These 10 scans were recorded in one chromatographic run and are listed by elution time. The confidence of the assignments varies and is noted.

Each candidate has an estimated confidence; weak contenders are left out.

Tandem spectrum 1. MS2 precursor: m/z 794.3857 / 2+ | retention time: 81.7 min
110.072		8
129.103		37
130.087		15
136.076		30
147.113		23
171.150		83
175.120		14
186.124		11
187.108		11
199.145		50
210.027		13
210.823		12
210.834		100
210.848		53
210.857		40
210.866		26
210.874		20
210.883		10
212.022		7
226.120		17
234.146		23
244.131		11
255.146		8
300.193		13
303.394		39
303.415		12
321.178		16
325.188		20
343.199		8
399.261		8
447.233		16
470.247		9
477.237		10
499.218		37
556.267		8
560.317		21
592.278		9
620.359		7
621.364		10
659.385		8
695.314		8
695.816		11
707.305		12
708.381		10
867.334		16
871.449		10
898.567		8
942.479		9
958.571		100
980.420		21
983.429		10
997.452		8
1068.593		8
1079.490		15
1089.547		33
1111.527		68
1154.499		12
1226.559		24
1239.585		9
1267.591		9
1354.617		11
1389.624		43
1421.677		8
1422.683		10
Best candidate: no confident match

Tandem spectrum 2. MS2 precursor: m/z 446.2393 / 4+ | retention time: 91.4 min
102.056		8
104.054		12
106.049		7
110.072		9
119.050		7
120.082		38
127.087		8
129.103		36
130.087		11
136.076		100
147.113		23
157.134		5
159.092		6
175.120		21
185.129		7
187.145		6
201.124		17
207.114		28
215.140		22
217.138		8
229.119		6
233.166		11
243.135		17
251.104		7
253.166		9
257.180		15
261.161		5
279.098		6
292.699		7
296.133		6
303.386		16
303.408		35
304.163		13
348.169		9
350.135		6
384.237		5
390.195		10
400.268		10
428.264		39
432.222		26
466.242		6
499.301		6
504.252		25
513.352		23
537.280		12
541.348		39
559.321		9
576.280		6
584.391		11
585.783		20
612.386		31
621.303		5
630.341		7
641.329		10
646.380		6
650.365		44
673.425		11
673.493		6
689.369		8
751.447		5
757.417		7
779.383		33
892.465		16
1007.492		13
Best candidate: LRGTIAYDID(-h2o)HIQER
Est. probability: 85%
Could also be: none in contention
Labelled peaks: {"immonium Y": 136.076, "b_5": 541.348, "b_4": 428.264, "y_6": 779.383, "b_6": 612.386, "y_3": 432.222, "y_8++": 504.252, "a_5": 513.352, "internal-TI": 215.140, "y_1": 175.120, "y_9++": 585.783, "internal-DI-CO": 201.124, "y_7": 892.465, "y_8": 1007.492, "y_2": 304.163, "a_6": 584.391, "y_6++": 390.195, "a_4": 400.268, "immonium H": 110.072, "internal-ID(-h2o)H": 348.169, "b_2-NH3": 253.166, "b_2-NH3++": 127.087, "immonium E": 102.056, "internal-YD-CO": 251.104, "internal-IA": 185.129, "internal-TI-CO": 187.145, "internal-DI": 229.119, "internal-AYD": 350.135, "internal-YD": 279.098, "internal-IA-CO": 157.134, "y_10++": 621.303}

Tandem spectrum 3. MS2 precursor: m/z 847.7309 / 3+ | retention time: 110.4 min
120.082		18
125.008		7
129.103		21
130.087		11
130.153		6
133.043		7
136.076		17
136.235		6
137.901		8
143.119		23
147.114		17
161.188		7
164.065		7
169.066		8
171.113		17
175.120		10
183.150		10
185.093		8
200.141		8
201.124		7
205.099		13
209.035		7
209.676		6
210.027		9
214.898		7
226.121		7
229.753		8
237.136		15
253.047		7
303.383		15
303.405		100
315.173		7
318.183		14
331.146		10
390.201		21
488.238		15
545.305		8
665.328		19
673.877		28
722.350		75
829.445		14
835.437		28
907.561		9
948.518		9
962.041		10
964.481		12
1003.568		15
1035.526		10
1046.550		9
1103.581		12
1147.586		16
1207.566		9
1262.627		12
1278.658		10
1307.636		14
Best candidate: GSDC(cam)GIVNINTTTN(deam)GAEIGGAFGGEK via the M+1 peak
Est. probability: 70%
Could also be: GSDC(cam)GIVN(deam)INTTTNGAEIGGAFGGEK via the M+1 peak (10%); GSDC(cam)GIVNIN(deam)TTTNGAEIGGAFGGEK via the M+1 peak (10%)
Labelled peaks (best match): {"y_8": 722.350, "y_9": 835.437, "y_1-H2O": 129.103, "y_4": 390.201, "y_7": 665.328, "immonium F": 120.082, "y_1": 147.114, "y_10": 964.481, "y_1-NH3": 130.087, "y_11": 1035.526, "internal-C(cam)GI": 331.146, "y_13": 1207.566, "immonium C(cam)": 133.043}

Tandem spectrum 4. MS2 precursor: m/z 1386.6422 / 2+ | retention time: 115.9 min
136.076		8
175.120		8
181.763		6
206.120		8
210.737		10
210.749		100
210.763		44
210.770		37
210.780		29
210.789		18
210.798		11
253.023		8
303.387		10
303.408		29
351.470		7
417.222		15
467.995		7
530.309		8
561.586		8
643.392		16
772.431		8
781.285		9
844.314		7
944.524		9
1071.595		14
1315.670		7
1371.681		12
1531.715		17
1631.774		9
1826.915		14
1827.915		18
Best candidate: YLDNDC(cam)YPVVC(cam)GGPSETAELLNQR via the M+2 peak
Est. probability: 90%
Could also be: none in contention
Labelled peaks: {"y_17 isotope": 1827.915, "y_14": 1531.715, "y_5": 643.392, "y_3": 417.222, "y_17": 1826.915, "y_13": 1371.681, "b_6": 781.285, "y_8": 944.524, "immonium Y": 136.076, "y_4": 530.309, "y_6": 772.431, "y_1": 175.120}

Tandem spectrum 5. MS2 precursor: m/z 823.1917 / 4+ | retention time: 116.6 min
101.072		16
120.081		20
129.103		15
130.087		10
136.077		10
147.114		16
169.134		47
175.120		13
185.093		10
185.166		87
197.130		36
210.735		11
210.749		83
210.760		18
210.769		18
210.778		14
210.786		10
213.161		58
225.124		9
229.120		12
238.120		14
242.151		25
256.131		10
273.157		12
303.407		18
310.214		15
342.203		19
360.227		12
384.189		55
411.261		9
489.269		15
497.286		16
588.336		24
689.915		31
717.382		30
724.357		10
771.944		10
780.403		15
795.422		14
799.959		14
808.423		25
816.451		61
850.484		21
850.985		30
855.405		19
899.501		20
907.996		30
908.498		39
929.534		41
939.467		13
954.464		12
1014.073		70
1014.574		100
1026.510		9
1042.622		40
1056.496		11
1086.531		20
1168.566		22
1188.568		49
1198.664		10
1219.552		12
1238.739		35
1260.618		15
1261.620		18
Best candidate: IVEPETGAKENVNQSAPSAQPVLIVEVENVK via the M+1 peak
Est. probability: 40%
Could also be: IVEPETGAKENVN(deam)QSAPSAQPVLIVEVENVK (20%); IVEPETGAKEN(deam)VNQSAPSAQPVLIVEVENVK (15%)
Deamidation and a 13C precursor both add about 1 Da.
Labelled peaks (best match): {"a_2": 185.166, "y_7": 816.451, "b_2": 213.161, "internal-QSAP": 384.189, "y_8": 929.534, "y_9": 1042.622, "y_11": 1238.739, "y_6": 717.382, "y_5": 588.336, "b_3": 342.203, "immonium Q": 101.072, "y_1": 147.114, "y_4": 489.269, "y_1-H2O": 129.103, "internal-PVL": 310.214, "internal-SAP-H2O": 238.120, "y_3": 360.227, "internal-SAP": 256.131, "y_1-NH3": 130.087}

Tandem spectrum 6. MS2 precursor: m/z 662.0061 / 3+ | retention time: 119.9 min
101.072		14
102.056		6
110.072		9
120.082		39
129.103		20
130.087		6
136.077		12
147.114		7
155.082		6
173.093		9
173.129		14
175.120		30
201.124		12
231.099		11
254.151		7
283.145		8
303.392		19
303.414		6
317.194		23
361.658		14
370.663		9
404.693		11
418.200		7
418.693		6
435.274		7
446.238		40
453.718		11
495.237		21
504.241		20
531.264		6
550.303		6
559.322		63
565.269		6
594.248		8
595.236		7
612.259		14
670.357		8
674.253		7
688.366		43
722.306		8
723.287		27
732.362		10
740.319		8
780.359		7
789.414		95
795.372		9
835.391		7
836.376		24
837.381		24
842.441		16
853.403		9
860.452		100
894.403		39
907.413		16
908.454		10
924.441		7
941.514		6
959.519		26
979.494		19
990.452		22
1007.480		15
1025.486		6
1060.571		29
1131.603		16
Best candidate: QSMQHQIATVATEIEAAR
Est. probability: 99%
Could also be: none in contention
Labelled peaks: {"y_8": 860.452, "y_7": 789.414, "y_5": 559.322, "y_6": 688.366, "y_4": 446.238, "y_1": 175.120, "y_10": 1060.571, "b_6-NH3": 723.287, "y_9": 959.519, "b_7-NH3 isotope": 837.381, "b_7-NH3": 836.376, "y_3": 317.194, "b_9-H2O++": 504.241, "b_8-NH3": 907.413, "y_11": 1131.603, "y_8-H2O": 842.441, "b_9-H2O": 1007.480, "internal-TV-CO": 173.129, "b_6-H2O++": 361.658, "b_5": 612.259, "a_1": 101.072, "internal-TV": 201.124, "b_8-H2O++": 453.718, "internal-TE": 231.099, "b_6++": 370.663, "b_7": 853.403, "immonium H": 110.072, "internal-AT": 173.093, "b_6": 740.319, "b_6-H2O": 722.306, "b_5-H2O": 594.248, "y_6-H2O": 670.357, "b_8": 924.441, "b_7-H2O++": 418.200, "b_7-H2O": 835.391, "b_5-NH3": 595.236, "b_7-NH3++": 418.693, "b_9": 1025.486, "internal-AT-H2O": 155.082, "y_9-H2O": 941.514, "immonium E": 102.056}

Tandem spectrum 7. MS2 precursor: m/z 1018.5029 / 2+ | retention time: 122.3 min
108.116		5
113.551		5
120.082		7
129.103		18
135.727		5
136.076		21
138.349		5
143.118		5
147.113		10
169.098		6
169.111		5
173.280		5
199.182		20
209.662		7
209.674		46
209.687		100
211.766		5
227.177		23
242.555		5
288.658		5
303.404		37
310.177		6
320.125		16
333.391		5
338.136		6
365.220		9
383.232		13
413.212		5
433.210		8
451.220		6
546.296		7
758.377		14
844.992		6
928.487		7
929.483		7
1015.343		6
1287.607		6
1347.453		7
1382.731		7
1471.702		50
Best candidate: LISSYPSTEEGIFSDVYK via the M+1 peak
Est. probability: 90%
Could also be: none in contention
Labelled peaks: {"y_13": 1471.702, "b_2": 227.177, "immonium Y": 136.076, "a_2": 199.182, "y_1-H2O": 129.103, "internal-SSY-H2O": 320.125, "y_6": 758.377, "b_4-H2O": 383.232, "y_1": 147.113, "y_8 isotope": 929.483, "y_8": 928.487, "b_5-H2O": 546.296, "immonium F": 120.082, "y_2": 310.177, "internal-SSY": 338.136, "y_11": 1287.607, "internal-ISSY": 451.220}

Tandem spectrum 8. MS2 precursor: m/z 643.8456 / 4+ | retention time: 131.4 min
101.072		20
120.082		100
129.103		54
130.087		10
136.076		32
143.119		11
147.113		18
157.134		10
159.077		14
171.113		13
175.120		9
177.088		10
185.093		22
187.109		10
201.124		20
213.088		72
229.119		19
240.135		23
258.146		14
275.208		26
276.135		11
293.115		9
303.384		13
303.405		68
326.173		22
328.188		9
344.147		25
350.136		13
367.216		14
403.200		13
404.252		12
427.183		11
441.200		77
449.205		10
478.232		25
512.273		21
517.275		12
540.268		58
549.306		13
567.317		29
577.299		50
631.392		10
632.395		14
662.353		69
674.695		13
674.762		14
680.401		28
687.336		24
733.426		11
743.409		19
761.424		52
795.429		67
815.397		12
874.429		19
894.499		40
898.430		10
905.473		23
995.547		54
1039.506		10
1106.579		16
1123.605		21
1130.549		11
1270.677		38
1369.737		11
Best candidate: ALKEYGVPDIDVFQTVDLYEKK via the M+2 peak
Est. probability: 99%
Could also be: none in contention
Labelled peaks: {"immonium F": 120.082, "internal-PDID": 441.200, "internal-PD": 213.088, "b_6": 662.353, "y_6": 795.429, "internal-PDIDV": 540.268, "y_1-H2O": 129.103, "y_8": 995.547, "b_7": 761.424, "y_7": 894.499, "y_10": 1270.677, "immonium Y": 136.076, "y_4": 567.317, "y_5": 680.401, "y_2": 275.208, "internal-DID": 344.147, "internal-KEYG": 478.232, "internal-PDIDVF": 687.336, "y_15++": 905.473, "internal-KE-H2O": 240.135, "internal-PDI": 326.173, "internal-PD-CO": 185.093, "y_9": 1123.605, "internal-TV": 201.124, "immonium Q": 101.072, "internal-DI": 229.119, "b_7-H2O": 743.409, "y_1": 147.113, "y_9-NH3": 1106.579, "internal-KE": 258.146, "y_4-H2O": 549.306, "internal-EYG": 350.136, "y_3": 404.252, "internal-FQ": 276.135, "y_11": 1369.737, "a_7": 733.426, "internal-EYGV": 449.205, "y_1-NH3": 130.087, "a_2": 157.134, "internal-EY": 293.115, "internal-IDV": 328.188}

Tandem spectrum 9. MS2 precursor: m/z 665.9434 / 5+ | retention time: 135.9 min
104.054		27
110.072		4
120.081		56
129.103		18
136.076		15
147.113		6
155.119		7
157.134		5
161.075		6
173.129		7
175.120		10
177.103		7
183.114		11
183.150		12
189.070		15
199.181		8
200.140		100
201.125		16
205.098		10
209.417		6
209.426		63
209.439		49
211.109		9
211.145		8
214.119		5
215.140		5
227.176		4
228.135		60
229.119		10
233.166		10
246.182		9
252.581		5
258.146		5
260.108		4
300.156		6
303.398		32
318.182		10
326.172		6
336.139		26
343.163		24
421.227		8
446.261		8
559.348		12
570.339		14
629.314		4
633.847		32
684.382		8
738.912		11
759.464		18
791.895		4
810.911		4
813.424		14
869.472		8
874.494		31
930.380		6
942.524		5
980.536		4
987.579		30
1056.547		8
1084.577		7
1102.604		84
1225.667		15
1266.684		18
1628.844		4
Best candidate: MGFLIDALC(cam)HFDANKNPLPLDKENPNAIR via the M+2 peak
Est. probability: 80%
Could also be: none in contention
Labelled peaks: {"immonium F": 120.081, "y_11++": 633.847, "immonium M": 104.054, "b_3": 336.139, "y_11": 1266.684, "b_2": 189.070, "y_5": 570.339, "y_7": 813.424, "y_13++": 738.912, "internal-GFL": 318.182, "y_1": 175.120, "y_9": 1056.547, "y_6": 684.382, "internal-PLD": 326.172, "a_2": 161.075, "internal-IDA": 300.156, "immonium H": 110.072}

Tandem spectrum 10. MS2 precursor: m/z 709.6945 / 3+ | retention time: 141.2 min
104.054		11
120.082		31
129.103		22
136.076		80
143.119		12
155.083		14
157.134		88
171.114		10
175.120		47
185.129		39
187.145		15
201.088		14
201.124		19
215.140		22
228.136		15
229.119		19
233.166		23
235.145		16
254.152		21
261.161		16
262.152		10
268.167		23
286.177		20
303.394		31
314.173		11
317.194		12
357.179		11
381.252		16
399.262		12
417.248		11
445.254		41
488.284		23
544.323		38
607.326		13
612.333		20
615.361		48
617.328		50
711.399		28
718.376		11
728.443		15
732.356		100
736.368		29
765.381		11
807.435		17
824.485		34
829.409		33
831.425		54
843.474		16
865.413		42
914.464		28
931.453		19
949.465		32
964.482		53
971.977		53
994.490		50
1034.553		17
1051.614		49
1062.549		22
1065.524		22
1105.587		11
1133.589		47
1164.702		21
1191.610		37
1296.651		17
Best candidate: ALDGIQEVTLAYVDEAIER and a sodium ion in place of a proton (+21.982 Da), position not fixed by the fragments
Est. probability: 90%
Could also be: none in contention
Labelled peaks: {"y_6": 732.356, "a_2": 157.134, "immonium Y": 136.076, "y_7": 831.425, "y_17++": 971.977, "y_8": 994.490, "y_5": 617.328, "b_11": 1133.589, "y_1": 175.120, "b_2": 185.129, "y_14++": 829.409, "b_9": 949.465, "y_16++": 914.464, "internal-TLA-H2O": 268.167, "y_4": 488.284, "y_9": 1065.524, "b_10": 1062.549, "internal-TL": 215.140, "internal-TLA": 286.177, "internal-LD": 229.119, "internal-VT": 201.124, "b_9-H2O": 931.453, "a_10": 1034.553, "b_12": 1296.651, "internal-TL-CO": 187.145, "internal-EA": 201.088, "internal-GI-CO": 143.119, "b_4": 357.179, "y_3": 417.248, "internal-EAI": 314.173, "y_13++": 765.381, "a_11": 1105.587, "internal-GI": 171.114}

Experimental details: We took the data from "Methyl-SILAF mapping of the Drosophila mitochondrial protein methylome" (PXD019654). Derived from Drosophila melanogaster. The digestion used trypsin. Fragmentation was done with HCD.